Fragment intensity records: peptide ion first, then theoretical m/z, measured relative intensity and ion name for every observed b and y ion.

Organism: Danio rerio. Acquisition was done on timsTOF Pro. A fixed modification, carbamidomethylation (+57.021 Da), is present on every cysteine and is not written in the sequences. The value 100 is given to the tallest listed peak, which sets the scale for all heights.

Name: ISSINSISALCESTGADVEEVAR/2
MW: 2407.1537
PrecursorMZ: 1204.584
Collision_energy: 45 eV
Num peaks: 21
246.16 83 y2
288.16 79 b3
345.22 100 y3
401.24 44 b4
474.27 39 y4
515.28 67 b5
602.31 56 b6
603.31 33 y5
702.38 12 y6
715.40 55 b7
802.43 44 b8
817.41 24 y7
873.47 75 b9
945.46 61 y9
986.55 56 b10
1133.54 27 y11
1146.58 25 b11
1275.62 28 b12
1422.62 35 y13
1535.70 12 y14
1693.77 37 y16

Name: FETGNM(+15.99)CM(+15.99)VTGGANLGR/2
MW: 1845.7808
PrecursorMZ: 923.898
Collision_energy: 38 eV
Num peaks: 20
232.14 73 y2
277.12 53 b2
345.22 67 y3
378.17 32 b3
435.19 39 b4
459.27 62 y4
530.30 99 y5
549.23 39 b5
587.33 27 y6
644.35 100 y7
696.27 30 b6
745.40 62 y8
844.46 48 y9
856.30 33 b7
991.50 11 y10
1003.33 34 b8
1102.40 70 b9
1151.53 48 y11
1203.45 39 b10
1298.56 30 y12

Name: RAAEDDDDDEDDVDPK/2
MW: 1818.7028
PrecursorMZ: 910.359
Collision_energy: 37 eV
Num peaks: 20
244.17 100 y2
359.19 14 y3
428.23 8 b4
458.26 37 y4
543.25 57 b5
573.29 37 y5
658.28 8 b6
688.31 25 y6
773.31 34 b7
817.36 46 y7
888.33 6 b8
932.38 6 y8
1003.36 32 b9
1047.41 15 y9
1132.40 14 b10
1247.43 8 b11
1277.47 6 y11
1362.46 16 b12
1461.52 27 b13
1576.55 12 b14

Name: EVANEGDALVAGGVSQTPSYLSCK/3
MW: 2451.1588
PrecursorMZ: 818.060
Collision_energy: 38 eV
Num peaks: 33
229.12 24 b2
300.16 26 b3
307.14 35 y2
394.18 76 y3
414.20 21 b4
427.71 40 y7++
478.23 39 y8++
507.26 32 y4
543.24 26 b5
600.26 17 b6
670.32 40 y5
692.33 19 y13++
715.29 20 b7
727.85 28 y14++
757.35 21 y6
777.39 46 y15++
786.33 7 b8
833.93 22 y16++
854.41 100 y7
869.45 7 y17++
899.41 35 b9
955.46 17 y8
955.47 9 y19++
998.48 18 b10
1069.52 17 b11
1083.51 13 y9
1126.54 16 b12
1170.55 38 y10
1183.56 19 b13
1269.61 7 y11
1326.64 11 y12
1383.66 7 y13
1598.77 7 b17